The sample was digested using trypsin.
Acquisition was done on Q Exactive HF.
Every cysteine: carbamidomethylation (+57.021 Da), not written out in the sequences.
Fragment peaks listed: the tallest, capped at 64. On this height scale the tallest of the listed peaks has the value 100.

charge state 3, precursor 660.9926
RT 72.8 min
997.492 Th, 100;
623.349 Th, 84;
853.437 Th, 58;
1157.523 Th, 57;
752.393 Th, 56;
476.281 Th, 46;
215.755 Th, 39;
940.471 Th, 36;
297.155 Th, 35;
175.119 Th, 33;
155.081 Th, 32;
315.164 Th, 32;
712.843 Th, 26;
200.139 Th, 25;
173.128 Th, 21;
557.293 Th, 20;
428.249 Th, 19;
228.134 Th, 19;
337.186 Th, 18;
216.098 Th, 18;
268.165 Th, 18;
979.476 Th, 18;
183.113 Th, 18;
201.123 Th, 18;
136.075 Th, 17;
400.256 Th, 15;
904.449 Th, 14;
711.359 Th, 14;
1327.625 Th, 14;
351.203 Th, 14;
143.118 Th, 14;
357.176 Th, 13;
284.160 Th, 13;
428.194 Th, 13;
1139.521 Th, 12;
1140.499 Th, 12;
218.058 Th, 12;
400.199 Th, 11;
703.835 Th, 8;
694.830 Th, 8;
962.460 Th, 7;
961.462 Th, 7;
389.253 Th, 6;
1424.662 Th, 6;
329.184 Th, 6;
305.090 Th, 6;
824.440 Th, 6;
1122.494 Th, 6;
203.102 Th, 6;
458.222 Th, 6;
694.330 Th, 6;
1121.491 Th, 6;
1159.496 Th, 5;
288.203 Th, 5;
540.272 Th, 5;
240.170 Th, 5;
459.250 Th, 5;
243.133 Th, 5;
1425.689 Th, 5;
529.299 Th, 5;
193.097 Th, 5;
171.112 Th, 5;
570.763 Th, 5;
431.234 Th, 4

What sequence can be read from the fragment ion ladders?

Precursor m/z = 660.9926, charge = 3+, neutral mass = 1979.956 Da.

Stepping through the y ions from the C-terminus, beginning from water plus a proton (19.018):
y1 175.119: +156.101 = R
y2 288.203: +113.084 = L/I
y3 389.253: +101.050 = T
y4 476.281: +87.028 = S
y5 623.349: +147.068 = F
y6 752.393: +129.044 = E
y7 853.437: +101.044 = T
y8 940.471: +87.034 = S
y9 997.492: +57.021 = G
y10 1157.523: +160.031 = C(+57.02)
y12 1327.625: +170.102 = a gap that may be A + V, or G + L/I (this step gives no order)
y13 1424.662: +97.037 = P
Last y ion to MH+: 556.30 = residues left unassigned

The b series goes from the N-terminus, and its starting value is a proton (1.007):
b2 201.123: +200.116 = a gap that may be L/I + S, or T + V (this step gives no order)
b3 315.164: +114.041 = N
b4 428.249: +113.085 = L/I
b5 557.293: +129.044 = E
b7 711.359: +154.066 = a gap that may be G + P (this step gives no order)
b8 824.440: +113.081 = L/I

Across the two ladders, b 711.359 to the complement of y 1327.625: 57.01 = G

Together the steps give [200.116 Da]NLEPGLCGSTEFSTLR, with each open stretch written as its mass. L stands for leucine or isoleucine, which have the same mass.

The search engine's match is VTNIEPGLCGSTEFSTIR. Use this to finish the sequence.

- VT: calculated 200.116, observed 200.116
Whole peptide: calculated 1979.962 Da, measured 1979.956.

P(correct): 99%
Interpreted peaks:
y1: 175.119
y2: 288.203
y3: 389.253
y4: 476.281
y5: 623.349
y6: 752.393
y7: 853.437
y8: 940.471
y9: 997.492
y10: 1157.523
y12: 1327.625
y13: 1424.662
y13++: 712.843
b2: 201.123
b3: 315.164
b4: 428.249
b5: 557.293
b7: 711.359
b8: 824.440
y4-NH3: 459.250
y9-H2O: 979.476
y10-H2O: 1139.521
y10-NH3: 1140.499
y13-H2O++: 703.835
b2-H2O: 183.113
b3-H2O: 297.155
b5-NH3: 540.272
b7-NH3: 694.330
a2: 173.128
a4: 400.256
a5: 529.299
internal GL-CO: 143.118
internal PG: 155.081
internal GL: 171.112
internal NI-CO: 200.139
internal TN: 216.098
internal CG: 218.058
internal NI: 228.134
internal IE: 243.133
internal PGL: 268.165
internal CGS: 305.090
internal NIE: 357.176
internal PGLC: 428.194
internal TNIE: 458.222